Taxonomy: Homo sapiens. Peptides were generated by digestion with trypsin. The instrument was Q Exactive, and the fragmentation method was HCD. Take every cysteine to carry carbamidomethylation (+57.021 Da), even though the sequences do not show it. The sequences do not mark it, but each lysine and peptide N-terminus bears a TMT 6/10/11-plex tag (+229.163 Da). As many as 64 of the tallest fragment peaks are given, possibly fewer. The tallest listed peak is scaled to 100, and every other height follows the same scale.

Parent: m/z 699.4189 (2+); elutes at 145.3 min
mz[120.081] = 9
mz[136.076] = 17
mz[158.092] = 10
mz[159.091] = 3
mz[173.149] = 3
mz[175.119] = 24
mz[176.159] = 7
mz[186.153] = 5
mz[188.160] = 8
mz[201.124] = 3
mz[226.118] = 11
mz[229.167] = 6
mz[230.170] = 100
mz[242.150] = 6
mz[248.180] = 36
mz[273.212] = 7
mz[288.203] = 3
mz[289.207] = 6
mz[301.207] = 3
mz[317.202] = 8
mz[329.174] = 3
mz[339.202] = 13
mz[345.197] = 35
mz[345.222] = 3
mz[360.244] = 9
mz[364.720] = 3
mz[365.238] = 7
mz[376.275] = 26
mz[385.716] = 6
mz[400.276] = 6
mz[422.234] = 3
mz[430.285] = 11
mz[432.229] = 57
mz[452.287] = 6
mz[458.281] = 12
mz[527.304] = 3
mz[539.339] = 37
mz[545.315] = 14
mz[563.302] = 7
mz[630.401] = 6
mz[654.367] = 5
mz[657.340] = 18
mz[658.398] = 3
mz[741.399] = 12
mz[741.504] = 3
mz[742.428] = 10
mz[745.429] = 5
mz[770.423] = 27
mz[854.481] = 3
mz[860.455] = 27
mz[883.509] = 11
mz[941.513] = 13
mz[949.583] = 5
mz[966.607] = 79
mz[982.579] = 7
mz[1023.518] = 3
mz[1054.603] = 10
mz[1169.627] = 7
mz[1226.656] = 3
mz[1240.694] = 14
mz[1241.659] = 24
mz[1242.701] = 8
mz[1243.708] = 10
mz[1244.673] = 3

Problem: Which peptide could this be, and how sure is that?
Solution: SDPQLIVQLR
Match probability: 0.99

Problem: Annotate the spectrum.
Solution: y1-NH3 (158.092); y1 (175.119); intact tag (230.170); y2 (288.203); a1 (289.207); b1 (317.202); int. PQL (339.202); b2 (432.229); int. PQLI (452.287); b4 (657.340); y6 (741.504); a5 (742.428); b5 (770.423); b6 (883.509); y8-NH3 (949.583); y8 (966.607); b7 (982.579)

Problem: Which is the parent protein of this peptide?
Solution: Tumor necrosis factor receptor type 1-associated DEATH domain protein (TRADD, Q15628), residues 67 to 76.